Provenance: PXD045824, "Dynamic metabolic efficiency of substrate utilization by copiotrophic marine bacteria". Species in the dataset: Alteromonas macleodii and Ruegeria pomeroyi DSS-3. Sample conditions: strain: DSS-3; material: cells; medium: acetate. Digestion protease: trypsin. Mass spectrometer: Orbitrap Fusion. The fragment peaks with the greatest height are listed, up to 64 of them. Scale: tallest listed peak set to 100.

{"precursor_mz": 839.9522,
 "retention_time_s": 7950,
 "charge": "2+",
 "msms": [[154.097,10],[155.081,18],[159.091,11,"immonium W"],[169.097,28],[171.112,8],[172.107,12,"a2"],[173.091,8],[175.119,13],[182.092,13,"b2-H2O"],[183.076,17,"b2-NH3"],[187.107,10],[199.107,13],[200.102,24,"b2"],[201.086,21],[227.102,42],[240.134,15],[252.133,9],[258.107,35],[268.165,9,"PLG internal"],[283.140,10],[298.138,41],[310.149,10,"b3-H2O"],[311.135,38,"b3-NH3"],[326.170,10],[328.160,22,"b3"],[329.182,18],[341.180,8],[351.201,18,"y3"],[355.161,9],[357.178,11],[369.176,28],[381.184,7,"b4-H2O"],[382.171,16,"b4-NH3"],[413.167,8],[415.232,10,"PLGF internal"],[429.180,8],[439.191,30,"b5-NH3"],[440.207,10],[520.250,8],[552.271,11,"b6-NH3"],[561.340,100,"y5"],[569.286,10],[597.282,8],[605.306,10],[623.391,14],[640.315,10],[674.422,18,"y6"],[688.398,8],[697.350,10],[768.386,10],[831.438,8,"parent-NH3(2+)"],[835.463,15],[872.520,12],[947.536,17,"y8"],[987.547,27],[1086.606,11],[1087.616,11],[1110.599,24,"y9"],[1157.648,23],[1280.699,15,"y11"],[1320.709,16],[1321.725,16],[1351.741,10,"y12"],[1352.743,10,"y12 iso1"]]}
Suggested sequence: QAQAGIYSWLPLGFK
Reliability: high, 99%
Modified residues: none
Formula: C81H119N19O20
Error: +1.2 ppm
Cleavages seen: 8 of 14
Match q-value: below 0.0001